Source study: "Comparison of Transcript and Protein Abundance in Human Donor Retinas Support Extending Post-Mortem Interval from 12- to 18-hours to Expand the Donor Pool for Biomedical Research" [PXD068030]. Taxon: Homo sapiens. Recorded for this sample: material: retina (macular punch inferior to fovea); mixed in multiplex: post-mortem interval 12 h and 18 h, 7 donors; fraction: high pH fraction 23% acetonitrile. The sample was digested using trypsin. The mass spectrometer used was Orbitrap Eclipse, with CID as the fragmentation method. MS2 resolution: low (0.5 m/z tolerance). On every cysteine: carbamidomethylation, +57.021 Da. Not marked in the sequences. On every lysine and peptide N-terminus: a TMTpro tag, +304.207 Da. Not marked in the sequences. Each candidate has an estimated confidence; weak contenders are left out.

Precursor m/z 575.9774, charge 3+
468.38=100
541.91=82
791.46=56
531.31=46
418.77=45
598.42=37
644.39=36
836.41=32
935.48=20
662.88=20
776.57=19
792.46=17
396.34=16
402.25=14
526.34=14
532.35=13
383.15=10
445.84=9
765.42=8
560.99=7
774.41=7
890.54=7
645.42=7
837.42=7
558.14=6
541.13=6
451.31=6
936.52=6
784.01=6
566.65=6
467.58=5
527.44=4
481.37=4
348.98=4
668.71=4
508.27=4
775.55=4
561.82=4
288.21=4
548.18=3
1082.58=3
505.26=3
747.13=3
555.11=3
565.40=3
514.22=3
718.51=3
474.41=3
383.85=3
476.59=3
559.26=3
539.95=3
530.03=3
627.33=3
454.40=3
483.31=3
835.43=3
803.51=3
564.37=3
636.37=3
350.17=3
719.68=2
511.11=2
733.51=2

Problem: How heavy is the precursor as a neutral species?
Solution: Applying (m/z − 1.00728) × 3 yields 1724.910 Da.

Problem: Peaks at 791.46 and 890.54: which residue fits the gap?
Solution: The residue mass of valine (V) is 99.07, which matches the gap of 99.08.

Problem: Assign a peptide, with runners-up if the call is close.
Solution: {"AEMEAVFLENLR": "99%"}

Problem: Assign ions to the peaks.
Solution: 468.38 = b6²⁺, 541.91 = b7²⁺, 791.46 = y6, 531.31 = y4, 418.77 = b5²⁺, 598.42 = b8²⁺, 644.39 = y5, 836.41 = b5, 935.48 = b6, 662.88 = b9²⁺, 776.57 = b11²⁺, 792.46 = y6 isotope, 396.34 = y6²⁺, 402.25 = y3, 532.35 = y4 isotope, 383.15 = b4²⁺, 445.84 = y7²⁺, 765.42 = b4, 890.54 = y7, 645.42 = y5 isotope, 837.42 = b5 isotope, 936.52 = b6 isotope, 481.37 = y8²⁺, 288.21 = y2, 1082.58 = b7, 505.26 = b2, 627.33 = y5-NH3, 636.37 = b3